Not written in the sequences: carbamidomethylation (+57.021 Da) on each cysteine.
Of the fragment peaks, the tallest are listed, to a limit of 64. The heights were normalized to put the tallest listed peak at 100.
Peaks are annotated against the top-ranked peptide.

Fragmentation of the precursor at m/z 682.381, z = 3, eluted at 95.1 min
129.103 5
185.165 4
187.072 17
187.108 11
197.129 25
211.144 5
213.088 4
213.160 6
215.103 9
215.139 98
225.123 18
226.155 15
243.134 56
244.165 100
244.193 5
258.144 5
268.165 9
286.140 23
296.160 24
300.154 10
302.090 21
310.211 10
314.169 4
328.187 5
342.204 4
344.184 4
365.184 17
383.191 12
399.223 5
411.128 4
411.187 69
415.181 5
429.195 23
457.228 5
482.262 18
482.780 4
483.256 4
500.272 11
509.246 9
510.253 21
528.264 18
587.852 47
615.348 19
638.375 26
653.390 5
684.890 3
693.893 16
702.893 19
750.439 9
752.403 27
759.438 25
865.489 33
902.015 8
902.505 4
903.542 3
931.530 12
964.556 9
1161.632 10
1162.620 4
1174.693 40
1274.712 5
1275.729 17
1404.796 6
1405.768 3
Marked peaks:
244.165,y2+
615.348,y7+
752.403,y8+
865.489,y9+
964.556,y10+
482.780,y10++
1174.693,y12+
587.852,y12++
1275.729,y13+
638.375,y13++
1404.796,y14+
702.893,y14++
759.438,y15++
902.015,y18++
243.134,b2+
314.169,b3+
429.195,b4+
528.264,b5+
129.103,y1-H2O+
226.155,y2-H2O+
693.893,y14-H2O++
750.439,y15-H2O++
225.123,b2-H2O+
296.160,b3-H2O+
411.187,b4-H2O+
510.253,b5-H2O+
1162.620,b11-H2O+
215.139,a2+
500.272,a5+
185.165,internal-VI-CO
187.072,internal-AD
187.108,internal-DV-CO
211.144,internal-PL
213.160,internal-VI
215.103,internal-DV
258.144,internal-SGI
268.165,internal-GIP
286.140,internal-ADV
300.154,internal-LAD
310.211,internal-PLV
328.187,internal-DVI
342.204,internal-VIE
344.184,internal-IET
399.223,internal-LADV
457.228,internal-DVIE
Possible identities:
#1 ELADVIETPLVLHGGSGIPK, 99%
PTMs: none | Formula: C92H153N23O29 | Calculated monoisotopic mass: 2044.1205 Da | Backbone bonds with an ion: 12 of 19 | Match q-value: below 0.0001 | Source protein: Fructose-1,6-bisphosphate aldolase, class II (BSQ49_08535, A0A3Q8CKL4) | Location: 195-214 | Organism: Liquorilactobacillus hordei | Precursor neutral mass: 2044.121 Da | Order not shown by the fragments: E1-L2, P9-L10, G14-I18, P19-K20

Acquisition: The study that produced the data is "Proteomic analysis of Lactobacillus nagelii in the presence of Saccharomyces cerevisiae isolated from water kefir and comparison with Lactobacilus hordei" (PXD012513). Recorded for this sample: organism: Liquorilactobacillus hordei; strain: TMW 1.1822; material: whole culture cells; treatment: none (single culture); time: 10 hour; medium: water kefir medium. Cleaved with trypsin. Instrument: Q Exactive HF; fragmentation: HCD.